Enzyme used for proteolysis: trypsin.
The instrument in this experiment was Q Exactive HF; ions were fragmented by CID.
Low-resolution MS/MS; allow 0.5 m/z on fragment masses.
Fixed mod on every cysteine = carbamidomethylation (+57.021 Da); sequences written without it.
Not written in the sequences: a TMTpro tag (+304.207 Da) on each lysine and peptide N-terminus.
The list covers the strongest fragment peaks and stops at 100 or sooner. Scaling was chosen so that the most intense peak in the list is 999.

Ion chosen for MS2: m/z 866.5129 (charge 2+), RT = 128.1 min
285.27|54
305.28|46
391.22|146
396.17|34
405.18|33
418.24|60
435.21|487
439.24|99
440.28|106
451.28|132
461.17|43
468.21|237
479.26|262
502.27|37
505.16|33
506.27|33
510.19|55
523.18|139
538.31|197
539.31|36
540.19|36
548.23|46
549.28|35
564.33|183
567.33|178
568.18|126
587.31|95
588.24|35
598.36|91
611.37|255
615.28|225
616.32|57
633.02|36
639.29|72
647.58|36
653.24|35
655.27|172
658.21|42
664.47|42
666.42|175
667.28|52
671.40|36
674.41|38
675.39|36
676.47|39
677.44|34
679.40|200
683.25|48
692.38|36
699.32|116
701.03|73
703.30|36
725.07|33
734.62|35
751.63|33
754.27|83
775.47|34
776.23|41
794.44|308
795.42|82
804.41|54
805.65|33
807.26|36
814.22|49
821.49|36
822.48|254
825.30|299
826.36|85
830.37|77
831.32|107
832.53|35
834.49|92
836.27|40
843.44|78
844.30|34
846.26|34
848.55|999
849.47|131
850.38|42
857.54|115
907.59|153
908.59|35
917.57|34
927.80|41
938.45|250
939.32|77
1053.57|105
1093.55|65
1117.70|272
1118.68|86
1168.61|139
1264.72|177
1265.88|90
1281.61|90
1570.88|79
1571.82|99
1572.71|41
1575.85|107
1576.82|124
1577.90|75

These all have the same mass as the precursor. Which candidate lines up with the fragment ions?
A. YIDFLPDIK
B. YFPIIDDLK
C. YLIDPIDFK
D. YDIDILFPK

Answer: B
Matches among the b and y ions: 11 for A, 15 for B, 7 for C and 8 for D.

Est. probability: 99%
Annotated peaks:
ion	m/z
y1	451.28
y2	564.33
y3	679.40
y4	794.44
y5	907.59
y7	1117.70
y8	1264.72
y8^2	633.02
b1	468.21
b2	615.28
b4	825.30
b5	938.45
b6	1053.57
b7	1168.61
b8	1281.61
a1	440.28
a2	587.31
prec-H2O^2	857.54
b2 M+1	616.32
y4 M+1	795.42
b4 M+1	826.36
y5 M+1	908.59
b5 M+1	939.32
y7 M+1	1118.68
y8 M+1	1265.88